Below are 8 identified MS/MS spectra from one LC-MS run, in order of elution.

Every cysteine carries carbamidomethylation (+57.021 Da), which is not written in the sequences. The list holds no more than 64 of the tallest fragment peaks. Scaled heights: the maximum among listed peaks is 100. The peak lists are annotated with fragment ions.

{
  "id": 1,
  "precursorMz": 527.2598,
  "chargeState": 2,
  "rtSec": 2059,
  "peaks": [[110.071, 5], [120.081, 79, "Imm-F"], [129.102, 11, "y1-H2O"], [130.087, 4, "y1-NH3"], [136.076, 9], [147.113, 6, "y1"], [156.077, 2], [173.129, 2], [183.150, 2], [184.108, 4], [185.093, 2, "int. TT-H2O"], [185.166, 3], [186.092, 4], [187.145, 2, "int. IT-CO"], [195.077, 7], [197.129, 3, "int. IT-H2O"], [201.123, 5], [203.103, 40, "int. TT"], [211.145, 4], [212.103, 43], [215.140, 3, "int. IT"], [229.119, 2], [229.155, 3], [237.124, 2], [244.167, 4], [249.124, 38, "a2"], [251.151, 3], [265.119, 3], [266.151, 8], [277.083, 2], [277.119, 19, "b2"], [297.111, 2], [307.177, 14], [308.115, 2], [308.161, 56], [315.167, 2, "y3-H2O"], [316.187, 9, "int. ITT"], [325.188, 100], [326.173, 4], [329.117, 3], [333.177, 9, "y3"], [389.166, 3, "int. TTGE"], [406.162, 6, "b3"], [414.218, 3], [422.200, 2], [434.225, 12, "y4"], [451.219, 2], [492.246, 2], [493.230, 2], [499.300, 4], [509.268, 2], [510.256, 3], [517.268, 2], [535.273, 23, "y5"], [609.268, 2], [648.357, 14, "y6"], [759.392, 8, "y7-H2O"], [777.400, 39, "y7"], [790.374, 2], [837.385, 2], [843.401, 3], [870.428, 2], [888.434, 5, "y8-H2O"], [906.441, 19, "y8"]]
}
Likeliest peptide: FEEITTGEK
ID confidence: 0.99
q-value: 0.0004
Protein's organism: Danio rerio
Specificity: one end was not made by the enzyme

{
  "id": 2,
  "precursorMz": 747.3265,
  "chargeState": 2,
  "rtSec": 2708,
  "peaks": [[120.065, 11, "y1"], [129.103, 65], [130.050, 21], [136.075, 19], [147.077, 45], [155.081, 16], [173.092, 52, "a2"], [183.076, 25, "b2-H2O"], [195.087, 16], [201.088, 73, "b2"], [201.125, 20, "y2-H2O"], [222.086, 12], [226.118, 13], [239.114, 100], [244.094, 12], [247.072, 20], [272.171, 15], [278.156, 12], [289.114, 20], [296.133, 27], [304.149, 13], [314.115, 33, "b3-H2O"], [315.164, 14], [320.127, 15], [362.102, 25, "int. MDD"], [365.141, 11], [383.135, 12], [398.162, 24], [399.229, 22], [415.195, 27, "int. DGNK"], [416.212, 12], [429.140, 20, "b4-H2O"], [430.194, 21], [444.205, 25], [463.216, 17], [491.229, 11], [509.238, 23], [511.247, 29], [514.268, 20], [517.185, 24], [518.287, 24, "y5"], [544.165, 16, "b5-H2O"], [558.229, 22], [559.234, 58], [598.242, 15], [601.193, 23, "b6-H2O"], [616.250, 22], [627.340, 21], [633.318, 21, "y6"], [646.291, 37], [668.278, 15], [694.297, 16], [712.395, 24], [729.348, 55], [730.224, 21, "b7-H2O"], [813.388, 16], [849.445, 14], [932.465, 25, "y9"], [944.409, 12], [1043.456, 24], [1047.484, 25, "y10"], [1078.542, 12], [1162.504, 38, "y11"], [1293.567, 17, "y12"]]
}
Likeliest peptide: EAMDDGEIDGNKVT
ID confidence: 0.99
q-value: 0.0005
Protein's organism: Danio rerio
Specificity: one end was not made by the enzyme

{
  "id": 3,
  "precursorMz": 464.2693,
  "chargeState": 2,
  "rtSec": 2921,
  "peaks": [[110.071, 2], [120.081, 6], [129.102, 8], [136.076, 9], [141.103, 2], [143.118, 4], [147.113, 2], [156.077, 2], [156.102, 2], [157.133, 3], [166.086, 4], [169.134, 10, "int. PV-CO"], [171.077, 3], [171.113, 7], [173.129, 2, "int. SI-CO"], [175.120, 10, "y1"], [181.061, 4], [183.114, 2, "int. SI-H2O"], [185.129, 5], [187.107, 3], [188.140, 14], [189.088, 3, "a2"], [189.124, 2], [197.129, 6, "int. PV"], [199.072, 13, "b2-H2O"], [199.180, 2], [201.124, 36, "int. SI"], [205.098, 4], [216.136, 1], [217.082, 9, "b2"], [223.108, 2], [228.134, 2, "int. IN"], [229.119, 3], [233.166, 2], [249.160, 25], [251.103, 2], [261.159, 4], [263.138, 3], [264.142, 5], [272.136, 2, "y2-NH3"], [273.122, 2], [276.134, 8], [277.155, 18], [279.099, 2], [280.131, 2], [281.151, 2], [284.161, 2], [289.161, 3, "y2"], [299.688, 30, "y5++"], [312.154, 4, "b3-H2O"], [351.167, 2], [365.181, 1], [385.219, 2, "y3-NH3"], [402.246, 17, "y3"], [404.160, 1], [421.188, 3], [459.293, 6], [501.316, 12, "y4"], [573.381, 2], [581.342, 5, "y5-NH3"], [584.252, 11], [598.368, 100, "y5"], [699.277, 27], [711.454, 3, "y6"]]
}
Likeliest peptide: ESIPVINR
ID confidence: 0.99
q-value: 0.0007
Protein's organism: Danio rerio

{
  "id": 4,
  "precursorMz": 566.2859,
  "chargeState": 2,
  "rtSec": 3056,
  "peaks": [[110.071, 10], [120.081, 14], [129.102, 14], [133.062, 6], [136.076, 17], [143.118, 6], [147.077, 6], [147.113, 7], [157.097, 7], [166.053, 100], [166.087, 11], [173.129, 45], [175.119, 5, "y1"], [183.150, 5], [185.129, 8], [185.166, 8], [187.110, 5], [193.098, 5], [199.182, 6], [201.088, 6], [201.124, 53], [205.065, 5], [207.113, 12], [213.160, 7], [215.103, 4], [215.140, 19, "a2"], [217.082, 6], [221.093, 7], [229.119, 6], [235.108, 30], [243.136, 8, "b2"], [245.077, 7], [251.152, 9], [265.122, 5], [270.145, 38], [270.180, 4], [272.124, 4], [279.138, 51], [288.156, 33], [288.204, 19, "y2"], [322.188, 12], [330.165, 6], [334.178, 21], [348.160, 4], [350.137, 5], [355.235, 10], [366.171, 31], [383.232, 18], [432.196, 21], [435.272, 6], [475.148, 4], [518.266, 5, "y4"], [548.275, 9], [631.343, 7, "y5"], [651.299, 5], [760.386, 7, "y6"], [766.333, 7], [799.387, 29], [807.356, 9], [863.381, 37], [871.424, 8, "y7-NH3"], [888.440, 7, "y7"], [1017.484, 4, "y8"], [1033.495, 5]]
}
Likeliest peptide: LEQEIDDLR via the M+1 peak
ID confidence: 0.90

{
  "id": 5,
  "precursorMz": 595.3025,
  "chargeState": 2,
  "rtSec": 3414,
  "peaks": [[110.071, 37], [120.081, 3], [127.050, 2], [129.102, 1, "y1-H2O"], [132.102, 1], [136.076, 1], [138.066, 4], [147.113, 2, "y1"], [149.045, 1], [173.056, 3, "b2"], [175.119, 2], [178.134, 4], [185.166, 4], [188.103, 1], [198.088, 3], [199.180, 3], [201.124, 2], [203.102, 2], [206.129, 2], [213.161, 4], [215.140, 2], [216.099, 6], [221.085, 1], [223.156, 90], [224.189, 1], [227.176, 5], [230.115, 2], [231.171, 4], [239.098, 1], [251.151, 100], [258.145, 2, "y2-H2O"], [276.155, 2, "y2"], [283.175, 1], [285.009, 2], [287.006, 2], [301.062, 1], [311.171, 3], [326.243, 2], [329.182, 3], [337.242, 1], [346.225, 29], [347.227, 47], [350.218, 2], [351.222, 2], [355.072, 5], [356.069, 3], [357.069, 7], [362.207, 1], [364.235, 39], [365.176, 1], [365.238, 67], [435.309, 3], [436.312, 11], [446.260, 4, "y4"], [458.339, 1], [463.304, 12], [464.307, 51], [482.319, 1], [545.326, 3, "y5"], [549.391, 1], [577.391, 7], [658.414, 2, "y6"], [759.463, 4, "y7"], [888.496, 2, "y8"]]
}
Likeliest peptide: GDEETLVGIEK
ID confidence: 0.90
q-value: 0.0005
Protein's organism: Danio rerio
Specificity: one end was not made by the enzyme

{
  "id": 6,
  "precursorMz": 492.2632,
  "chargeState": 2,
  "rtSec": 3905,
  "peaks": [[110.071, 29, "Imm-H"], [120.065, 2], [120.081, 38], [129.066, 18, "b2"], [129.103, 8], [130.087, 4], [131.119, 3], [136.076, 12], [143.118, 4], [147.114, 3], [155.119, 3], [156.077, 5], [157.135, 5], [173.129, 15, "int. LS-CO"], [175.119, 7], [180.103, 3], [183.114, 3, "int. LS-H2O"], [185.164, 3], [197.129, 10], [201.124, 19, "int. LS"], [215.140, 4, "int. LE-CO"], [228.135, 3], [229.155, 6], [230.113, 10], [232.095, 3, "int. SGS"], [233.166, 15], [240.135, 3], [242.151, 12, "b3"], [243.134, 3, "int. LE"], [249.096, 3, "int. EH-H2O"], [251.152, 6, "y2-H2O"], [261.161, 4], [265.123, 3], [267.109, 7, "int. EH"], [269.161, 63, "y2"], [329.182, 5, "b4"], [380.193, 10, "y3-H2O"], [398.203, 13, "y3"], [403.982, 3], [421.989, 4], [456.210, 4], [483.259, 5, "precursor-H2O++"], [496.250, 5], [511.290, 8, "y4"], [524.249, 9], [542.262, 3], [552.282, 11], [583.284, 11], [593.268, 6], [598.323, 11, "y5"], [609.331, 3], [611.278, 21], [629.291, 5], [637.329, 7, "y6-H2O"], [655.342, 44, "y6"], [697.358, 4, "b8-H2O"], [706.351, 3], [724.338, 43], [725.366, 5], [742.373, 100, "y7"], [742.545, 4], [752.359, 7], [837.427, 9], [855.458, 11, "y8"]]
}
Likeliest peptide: GALSGSLEHL
ID confidence: 0.99
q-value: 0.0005
Protein's organism: Danio rerio
Specificity: one end was not made by the enzyme

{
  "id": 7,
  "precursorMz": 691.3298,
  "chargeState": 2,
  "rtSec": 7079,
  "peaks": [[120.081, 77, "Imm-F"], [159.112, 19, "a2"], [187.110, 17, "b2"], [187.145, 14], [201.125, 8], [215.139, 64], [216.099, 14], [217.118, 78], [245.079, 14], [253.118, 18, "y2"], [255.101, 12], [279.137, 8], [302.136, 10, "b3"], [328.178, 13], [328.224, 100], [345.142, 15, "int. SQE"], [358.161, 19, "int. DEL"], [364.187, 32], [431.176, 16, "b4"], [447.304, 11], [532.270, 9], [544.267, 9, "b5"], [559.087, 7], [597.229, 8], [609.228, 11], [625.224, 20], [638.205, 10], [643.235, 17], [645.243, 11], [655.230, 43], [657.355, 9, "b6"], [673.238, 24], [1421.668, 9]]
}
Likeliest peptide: SVDELLQSQEFS
ID confidence: 0.90
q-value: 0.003
Protein's organism: Danio rerio
Specificity: one end was not made by the enzyme

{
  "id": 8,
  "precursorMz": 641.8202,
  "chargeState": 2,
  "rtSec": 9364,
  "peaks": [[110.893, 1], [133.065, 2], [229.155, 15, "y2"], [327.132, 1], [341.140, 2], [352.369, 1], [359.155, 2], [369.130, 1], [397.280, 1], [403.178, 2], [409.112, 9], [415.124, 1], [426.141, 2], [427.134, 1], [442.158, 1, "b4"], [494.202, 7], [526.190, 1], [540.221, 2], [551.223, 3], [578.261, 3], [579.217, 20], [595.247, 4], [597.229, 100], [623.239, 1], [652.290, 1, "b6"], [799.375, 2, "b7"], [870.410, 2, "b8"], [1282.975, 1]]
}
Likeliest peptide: DPDNPLFAPSPL
ID confidence: 0.90
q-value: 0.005
Protein's organism: Danio rerio
Specificity: one end was not made by the enzyme

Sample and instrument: Organism(s): Danio rerio. Conditions of this sample: material: gut; genotype: wild type. enzyme=trypsin. The peptide ions were fragmented by HCD; the mass spectrometer was Orbitrap Exploris 480.